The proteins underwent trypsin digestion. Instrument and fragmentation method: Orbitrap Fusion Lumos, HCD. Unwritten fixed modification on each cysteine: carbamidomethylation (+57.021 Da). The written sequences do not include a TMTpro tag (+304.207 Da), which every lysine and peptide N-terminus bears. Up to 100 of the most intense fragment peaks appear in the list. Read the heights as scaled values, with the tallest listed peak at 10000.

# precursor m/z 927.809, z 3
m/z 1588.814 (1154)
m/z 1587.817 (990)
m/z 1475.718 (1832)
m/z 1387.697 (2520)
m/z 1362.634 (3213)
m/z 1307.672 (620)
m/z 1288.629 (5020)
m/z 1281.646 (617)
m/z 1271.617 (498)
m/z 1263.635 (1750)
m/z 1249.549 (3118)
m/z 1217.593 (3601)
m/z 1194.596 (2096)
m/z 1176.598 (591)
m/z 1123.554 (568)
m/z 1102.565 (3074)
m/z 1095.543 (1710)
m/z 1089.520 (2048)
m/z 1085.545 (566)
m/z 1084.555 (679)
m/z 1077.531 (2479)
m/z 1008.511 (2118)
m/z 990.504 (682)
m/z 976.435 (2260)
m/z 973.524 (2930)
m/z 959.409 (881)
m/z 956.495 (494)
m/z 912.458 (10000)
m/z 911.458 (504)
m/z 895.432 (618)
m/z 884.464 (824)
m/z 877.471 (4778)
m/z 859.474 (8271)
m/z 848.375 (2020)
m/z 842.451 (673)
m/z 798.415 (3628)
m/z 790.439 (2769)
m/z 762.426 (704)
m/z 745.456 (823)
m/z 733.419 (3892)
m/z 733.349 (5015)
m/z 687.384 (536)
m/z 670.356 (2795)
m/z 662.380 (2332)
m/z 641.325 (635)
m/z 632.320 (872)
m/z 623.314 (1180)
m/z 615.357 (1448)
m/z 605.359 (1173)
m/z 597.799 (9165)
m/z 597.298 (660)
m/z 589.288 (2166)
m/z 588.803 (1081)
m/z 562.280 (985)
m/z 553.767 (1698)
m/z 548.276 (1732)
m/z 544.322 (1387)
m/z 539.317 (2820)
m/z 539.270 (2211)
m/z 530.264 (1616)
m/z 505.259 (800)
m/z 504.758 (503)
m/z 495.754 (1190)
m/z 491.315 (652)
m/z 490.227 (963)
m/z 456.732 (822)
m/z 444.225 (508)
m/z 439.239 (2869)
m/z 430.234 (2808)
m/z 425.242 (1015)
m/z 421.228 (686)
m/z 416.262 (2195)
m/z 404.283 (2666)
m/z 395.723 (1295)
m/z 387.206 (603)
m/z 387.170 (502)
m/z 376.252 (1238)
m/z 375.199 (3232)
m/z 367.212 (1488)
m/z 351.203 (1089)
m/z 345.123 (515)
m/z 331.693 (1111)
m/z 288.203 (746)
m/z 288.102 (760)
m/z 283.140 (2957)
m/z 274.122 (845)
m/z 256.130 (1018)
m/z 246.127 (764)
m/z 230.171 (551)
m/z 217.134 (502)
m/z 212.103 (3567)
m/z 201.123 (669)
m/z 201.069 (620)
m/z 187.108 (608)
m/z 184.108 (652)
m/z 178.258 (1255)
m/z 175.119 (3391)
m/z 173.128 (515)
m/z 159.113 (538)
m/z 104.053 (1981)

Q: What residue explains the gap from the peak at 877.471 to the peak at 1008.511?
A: The difference is 131.040, which corresponds to methionine (M), residue mass 131.040.

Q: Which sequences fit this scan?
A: {"VSNGAGSMSVSLVADENPFAQGALR": 0.99}

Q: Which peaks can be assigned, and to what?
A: {"104.053": "imm(M)", "175.119": "y(1)", "288.203": "y(2)", "404.283": "b(1)", "416.262": "y(4)", "444.225": "internal PFAQ", "491.315": "b(2)", "544.322": "y(5)", "605.359": "b(3)", "615.357": "y(6)", "662.380": "b(4)", "733.419": "b(5)", "762.426": "y(7)", "790.439": "b(6)", "842.451": "y(8)-NH3", "859.474": "y(8)", "877.471": "b(7)", "956.495": "y(9)-NH3", "973.524": "y(9)", "990.504": "b(8)-H2O", "1008.511": "b(8)", "1077.531": "b(9)-H2O", "1084.555": "y(10)-H2O", "1085.545": "y(10)-NH3", "1095.543": "b(9)", "1102.565": "y(10)", "1176.598": "b(10)-H2O", "1217.593": "y(11)", "1263.635": "b(11)-H2O", "1281.646": "b(11)", "1288.629": "y(12)", "1387.697": "y(13)", "1587.817": "y(15)", "1588.814": "y(15) 13C"}

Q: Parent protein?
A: Gelsolin (Gsn, P13020), residues 301 to 325.

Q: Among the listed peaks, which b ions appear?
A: b1, b2, b3, b4, b5, b6, b7, b8, b9 and b11.